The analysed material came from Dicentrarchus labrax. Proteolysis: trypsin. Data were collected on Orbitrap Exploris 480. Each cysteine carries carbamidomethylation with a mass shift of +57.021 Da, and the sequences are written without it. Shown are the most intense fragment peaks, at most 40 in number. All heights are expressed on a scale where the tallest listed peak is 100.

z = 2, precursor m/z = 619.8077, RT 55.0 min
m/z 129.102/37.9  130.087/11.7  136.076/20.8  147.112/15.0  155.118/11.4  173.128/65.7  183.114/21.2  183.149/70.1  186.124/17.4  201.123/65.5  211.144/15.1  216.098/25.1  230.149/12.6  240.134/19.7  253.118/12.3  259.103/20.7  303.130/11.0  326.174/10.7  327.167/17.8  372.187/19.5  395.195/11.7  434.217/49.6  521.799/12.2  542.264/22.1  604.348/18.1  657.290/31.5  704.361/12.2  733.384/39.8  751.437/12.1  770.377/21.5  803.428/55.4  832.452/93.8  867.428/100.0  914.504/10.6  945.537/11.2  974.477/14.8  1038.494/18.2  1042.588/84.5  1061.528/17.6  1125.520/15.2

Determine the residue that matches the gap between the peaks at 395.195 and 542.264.
For a gap of 147.069, the match is phenylalanine (F), with residue mass 147.068.

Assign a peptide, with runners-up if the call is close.
1. LSGNPLDFM[Oxidation]TK	secure

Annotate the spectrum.
| m/z | ion |
|---|---|
| 129.10 | y1-H2O |
| 130.09 | y1-NH3 |
| 147.11 | y1 |
| 173.13 | a2 |
| 183.11 | b2-H2O |
| 183.15 | internal PL-CO |
| 201.12 | b2 |
| 211.14 | internal PL |
| 230.15 | a3 |
| 240.13 | b3-H2O |
| 259.10 | internal SGN |
| 372.19 | b4 |
| 395.20 | y3 |
| 434.22 | y7++ |
| 542.26 | y4 |
| 657.29 | y5 |
| 770.38 | y6 |
| 803.43 | y7-CH4SO |
| 867.43 | y7 |
| 1038.49 | y9 |
| 1061.53 | y10-CH4SO |
| 1125.52 | y10 |